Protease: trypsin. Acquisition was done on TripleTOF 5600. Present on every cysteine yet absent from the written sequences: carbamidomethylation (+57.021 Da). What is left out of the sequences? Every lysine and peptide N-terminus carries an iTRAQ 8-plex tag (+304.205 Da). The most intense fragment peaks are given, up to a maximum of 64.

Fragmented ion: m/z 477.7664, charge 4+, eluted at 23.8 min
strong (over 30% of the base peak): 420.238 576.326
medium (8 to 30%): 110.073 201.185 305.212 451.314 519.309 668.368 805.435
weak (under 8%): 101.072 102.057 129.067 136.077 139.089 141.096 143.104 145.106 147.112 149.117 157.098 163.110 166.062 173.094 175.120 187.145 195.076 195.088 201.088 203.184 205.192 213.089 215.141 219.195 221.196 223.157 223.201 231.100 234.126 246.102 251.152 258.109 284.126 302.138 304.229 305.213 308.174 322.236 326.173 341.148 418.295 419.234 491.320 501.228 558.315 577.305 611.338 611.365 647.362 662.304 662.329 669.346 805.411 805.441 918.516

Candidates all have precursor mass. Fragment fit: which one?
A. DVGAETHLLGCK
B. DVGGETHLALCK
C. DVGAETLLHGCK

C (DVGAETLLHGCK). Series b and y, matched ions: 7 for A, 5 for B and 9 for C.

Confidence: almost certain, 99%
Peak labels: {"imm. H": 110.073, "int(VG)": 157.098, "int(HG)": 195.088, "int(AE)": 201.088, "int(LH-CO)": 223.157, "int(LH)": 251.152, "int(GAE)": 258.109, "tag ion": 305.212, "y3-NH3++": 326.173, "b1+": 420.238, "y1+": 451.314, "a2+": 491.320, "b2+": 519.309, "b3-H2O+": 558.315, "b3+": 576.326, "y2+": 611.338, "b4+": 647.362, "y3+": 668.368, "y4+": 805.435, "y5+": 918.516}